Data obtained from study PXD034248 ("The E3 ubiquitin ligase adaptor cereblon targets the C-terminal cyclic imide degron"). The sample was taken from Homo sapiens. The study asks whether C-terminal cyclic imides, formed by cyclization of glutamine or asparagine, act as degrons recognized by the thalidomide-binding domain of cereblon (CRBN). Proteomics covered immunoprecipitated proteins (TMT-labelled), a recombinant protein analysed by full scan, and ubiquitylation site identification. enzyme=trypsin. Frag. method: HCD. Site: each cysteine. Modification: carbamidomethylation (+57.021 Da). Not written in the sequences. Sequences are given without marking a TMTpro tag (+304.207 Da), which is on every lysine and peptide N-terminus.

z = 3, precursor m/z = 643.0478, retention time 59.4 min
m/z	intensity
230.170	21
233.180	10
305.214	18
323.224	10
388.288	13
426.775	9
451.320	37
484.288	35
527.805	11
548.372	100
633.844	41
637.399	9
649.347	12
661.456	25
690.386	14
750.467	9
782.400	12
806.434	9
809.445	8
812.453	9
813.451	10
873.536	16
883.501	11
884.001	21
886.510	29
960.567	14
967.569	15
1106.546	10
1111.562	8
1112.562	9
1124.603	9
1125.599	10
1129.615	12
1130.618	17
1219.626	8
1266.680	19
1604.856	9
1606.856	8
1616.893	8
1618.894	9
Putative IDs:
#1 KDDSPDLPK [very strong, 99%]
Mods: only the fixed ones
Chemical formula: C67[13C]21H146N14[15N]6O26
Monoisotopic mass: 1926.1244 Da
Precursor error: -1.5 ppm
Explained intensity: 53%
Cleavages seen: 6 of 8
Species: Bos taurus
Termini: one end was not made by the enzyme
Fragment annotation:
whole tag 305.214
b2++ 426.775
y1 451.320
b3++ 484.288
b4++ 527.805
y2 548.372
b6++ 633.844
y3 661.456
b7++ 690.386
y5 873.536
y6 960.567
b3 967.569
b6 1266.680